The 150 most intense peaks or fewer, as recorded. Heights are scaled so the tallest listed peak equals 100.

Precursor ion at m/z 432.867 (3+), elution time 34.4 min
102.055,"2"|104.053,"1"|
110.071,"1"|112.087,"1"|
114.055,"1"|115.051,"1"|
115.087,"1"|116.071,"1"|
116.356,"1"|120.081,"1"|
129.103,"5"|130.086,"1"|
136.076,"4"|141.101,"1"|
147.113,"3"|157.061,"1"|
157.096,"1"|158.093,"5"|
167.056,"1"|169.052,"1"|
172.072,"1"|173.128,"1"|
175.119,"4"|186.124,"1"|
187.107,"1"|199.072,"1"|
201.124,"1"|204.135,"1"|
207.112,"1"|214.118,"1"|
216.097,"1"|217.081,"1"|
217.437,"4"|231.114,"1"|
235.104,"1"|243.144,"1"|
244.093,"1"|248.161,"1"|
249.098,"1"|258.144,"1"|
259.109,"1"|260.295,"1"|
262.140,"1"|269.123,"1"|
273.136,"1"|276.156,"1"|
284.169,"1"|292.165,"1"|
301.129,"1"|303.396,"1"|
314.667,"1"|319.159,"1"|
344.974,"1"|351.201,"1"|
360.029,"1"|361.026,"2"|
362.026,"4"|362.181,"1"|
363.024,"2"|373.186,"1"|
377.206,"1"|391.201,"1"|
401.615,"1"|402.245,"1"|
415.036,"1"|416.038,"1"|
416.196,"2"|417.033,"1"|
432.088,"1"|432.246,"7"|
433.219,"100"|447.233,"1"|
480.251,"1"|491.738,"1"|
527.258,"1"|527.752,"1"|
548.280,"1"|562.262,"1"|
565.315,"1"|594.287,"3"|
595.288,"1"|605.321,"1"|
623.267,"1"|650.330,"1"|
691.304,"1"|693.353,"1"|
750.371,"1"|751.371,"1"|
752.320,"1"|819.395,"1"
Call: NEAYKEDYHK
Chance of being right: 99%
Other possibilities: -
Intensity explained: 12%; Bonds covered: 8 of 9; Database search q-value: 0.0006; Observed mass: 1295.579 Da; Order not fixed by the main ion series: N1-E2
Peak assignments: immonium E at 102.055, immonium H at 110.071, y1-H2O at 129.103, y1-NH3 at 130.086, immonium Y at 136.076, y1 at 147.113, a2 at 216.097, b2 at 244.093, y2 at 284.169, y3 at 447.233, y7++ at 491.738, y8++ at 527.258, y4 at 562.262, y5 at 691.304, y6 at 819.395

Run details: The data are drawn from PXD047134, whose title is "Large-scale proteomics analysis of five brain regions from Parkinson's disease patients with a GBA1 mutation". Sampled organism(s): Homo sapiens. Tissue lysed in 5% SDS, S-Trap digestion with trypsin, nanoUPLC C18 (T3 HSS) 150 min gradient, Q Exactive HFX, data-dependent acquisition Top20. Experimental condition: material: brain tissue; clinical group: idiopathic Parkinson's disease. The proteins were cleaved with trypsin. Fragmentation method: HCD.